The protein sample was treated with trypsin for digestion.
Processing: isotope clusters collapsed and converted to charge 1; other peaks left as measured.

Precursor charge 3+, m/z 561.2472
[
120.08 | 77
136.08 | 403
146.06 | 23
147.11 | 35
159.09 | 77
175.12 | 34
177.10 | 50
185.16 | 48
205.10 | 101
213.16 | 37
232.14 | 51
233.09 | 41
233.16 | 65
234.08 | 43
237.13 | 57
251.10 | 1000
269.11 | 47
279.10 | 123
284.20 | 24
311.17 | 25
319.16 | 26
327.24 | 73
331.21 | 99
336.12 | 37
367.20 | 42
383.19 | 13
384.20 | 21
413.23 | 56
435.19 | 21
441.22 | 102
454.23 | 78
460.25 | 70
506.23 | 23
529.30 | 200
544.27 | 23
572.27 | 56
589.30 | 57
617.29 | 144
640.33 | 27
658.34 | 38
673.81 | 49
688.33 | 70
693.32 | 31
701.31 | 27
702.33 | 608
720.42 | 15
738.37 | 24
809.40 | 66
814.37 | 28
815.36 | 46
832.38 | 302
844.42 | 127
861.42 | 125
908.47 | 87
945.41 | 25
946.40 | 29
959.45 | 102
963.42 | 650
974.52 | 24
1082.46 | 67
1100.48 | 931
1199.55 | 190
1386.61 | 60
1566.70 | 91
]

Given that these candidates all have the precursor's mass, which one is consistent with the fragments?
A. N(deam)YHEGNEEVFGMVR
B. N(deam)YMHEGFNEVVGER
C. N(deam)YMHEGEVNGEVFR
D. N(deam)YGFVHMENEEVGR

D - N(deam)YGFVHMENEEVGR. Count of matched b and y ions: 4 for A, 5 for B, 4 for C and 14 for D.

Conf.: 95%
Fragment matches: immonium F = 120.08, immonium Y = 136.08, y1 = 175.12, internal-GF-CO = 177.10, internal-GF = 205.10, y2 = 232.14, internal-VH = 237.13, a2 = 251.10, internal-HM = 269.11, b2 = 279.10, y3 = 331.21, b3 = 336.12, internal-FVH = 384.20, internal-GFVH = 441.22, y4 = 460.25, y5-NH3 = 572.27, y5 = 589.30, y11^2+ = 673.81, y12-H2O^2+ = 693.32, b6-H2O = 701.31, y12^2+ = 702.33, y7-H2O = 814.37, y7-NH3 = 815.36, y7 = 832.38, y8-H2O = 945.41, y8-NH3 = 946.40, y8 = 963.42, y9 = 1100.48, y10 = 1199.55, y12-NH3 = 1386.61, y13 = 1566.70